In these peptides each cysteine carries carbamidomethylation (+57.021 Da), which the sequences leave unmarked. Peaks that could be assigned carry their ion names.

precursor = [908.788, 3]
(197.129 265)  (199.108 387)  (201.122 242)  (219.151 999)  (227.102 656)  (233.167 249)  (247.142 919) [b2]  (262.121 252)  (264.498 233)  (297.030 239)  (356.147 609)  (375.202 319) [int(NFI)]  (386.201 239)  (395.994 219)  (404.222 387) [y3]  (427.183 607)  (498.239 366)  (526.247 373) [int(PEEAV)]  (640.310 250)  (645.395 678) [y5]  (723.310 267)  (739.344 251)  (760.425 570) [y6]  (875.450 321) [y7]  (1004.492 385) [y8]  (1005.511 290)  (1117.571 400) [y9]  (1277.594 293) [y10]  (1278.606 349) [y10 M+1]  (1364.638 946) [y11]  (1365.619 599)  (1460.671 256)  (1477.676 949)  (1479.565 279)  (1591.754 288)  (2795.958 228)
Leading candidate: VFTPEEAVNFILSCLEDDKIQTR, probability 90%
Explained intensity: 39%
Bonds covered: 9 of 22
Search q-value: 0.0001
Protein: Integrin-linked kinase-associated serine/threonine phosphatase 2C (Ilkap, Q8R0F6)
Precursor neutral mass: 2723.342 Da

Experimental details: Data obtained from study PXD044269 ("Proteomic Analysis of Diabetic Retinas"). The analysed material came from Mus musculus. Experimental condition: strain: C57BL/6J; material: retina; extract: global proteome (no glycan enrichment). Cleaved with trypsin. Instrument = LTQ Orbitrap Velos.